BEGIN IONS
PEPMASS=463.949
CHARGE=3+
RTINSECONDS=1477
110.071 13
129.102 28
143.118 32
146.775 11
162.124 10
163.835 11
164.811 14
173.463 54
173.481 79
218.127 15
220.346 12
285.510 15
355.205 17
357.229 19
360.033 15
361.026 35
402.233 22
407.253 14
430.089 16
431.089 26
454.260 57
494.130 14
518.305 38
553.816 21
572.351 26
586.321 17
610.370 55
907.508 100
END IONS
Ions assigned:
572.351: y5
355.205: y6^2 +H
907.508: y8 +PT
454.260: y8^2
518.305: y9^2 +K
553.816: y10^2 +A
610.370: y11^2 +L
143.118: a2
110.071: Imm-H
First choice: GILAKPTHGNIIR
Reliability: 99%
Formula: C62H108N20O16; Bonds covered: 6 of 12; Organism: Schizosaccharomyces japonicus

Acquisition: Material from Schizosaccharomyces japonicus was analysed. Cells lysed in RIPA buffer; biotinylated proteins captured on streptavidin beads, trypsin-digested, desalted on SOLAµ plates; label-free nanoLC-MS/MS (Easy-nLC 1200, 60-min C18 gradient) on Orbitrap Fusion; MaxQuant search. Conditions of this sample: material: vegetative cells; genotype: Pab2-TurboID fusion; treatment: bait: Pab2-TurboID proximity labeling; extract: streptavidin enrichment of biotinylated proteins. The peptides come from proteins digested with trypsin. Spectra were acquired by HCD fragmentation; the instrument was Orbitrap Fusion.